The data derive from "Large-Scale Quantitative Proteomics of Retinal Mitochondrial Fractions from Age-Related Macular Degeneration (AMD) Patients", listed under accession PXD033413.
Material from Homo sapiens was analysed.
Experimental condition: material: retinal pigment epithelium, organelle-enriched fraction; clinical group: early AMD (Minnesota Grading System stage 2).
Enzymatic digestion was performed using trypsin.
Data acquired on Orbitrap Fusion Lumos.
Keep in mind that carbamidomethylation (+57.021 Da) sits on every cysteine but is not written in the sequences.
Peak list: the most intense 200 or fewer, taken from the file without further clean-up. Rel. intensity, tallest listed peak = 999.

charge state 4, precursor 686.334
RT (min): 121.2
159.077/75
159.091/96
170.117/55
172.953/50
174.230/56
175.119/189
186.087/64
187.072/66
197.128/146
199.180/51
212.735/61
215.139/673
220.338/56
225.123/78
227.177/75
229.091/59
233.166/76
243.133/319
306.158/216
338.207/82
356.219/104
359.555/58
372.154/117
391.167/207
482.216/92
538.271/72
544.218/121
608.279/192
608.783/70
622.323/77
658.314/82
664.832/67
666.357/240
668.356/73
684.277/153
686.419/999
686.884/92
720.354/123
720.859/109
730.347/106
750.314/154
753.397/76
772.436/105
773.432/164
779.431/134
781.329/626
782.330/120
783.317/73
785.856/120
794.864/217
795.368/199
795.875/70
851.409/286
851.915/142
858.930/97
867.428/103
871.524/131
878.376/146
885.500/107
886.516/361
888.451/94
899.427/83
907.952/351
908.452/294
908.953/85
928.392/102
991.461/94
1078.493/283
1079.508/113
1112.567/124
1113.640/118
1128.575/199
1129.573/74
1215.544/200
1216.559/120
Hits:
1. GDSFHPLITKDEVLYVFPSDFCR (0.90)
PTMs: only the fixed ones
Molecular formula: C126H184N30O37S
Calculated mass: 2741.3159 Da
Bonds covered: 8 of 22
From protein: Lysosome membrane protein 2 (SCARB2, Q14108)
Protein positions: 253-275
Residues the ladder does not order: G1-H5, P6-I8, T9-V13, L14-V16, S19-D20, F21-C22
Fragment assignments: 175.12 is y1; 391.17 is y6++; 482.22 is y3; 544.22 is b5; 684.28 is y5; 720.35 is b13++; 720.86 is b13++ 13C; 781.33 is y6; 782.33 is y6 13C; 867.43 is b8; 907.95 is b16++; 908.45 is b16++ 13C; 908.95 is b16++ 13C2; 928.39 is y7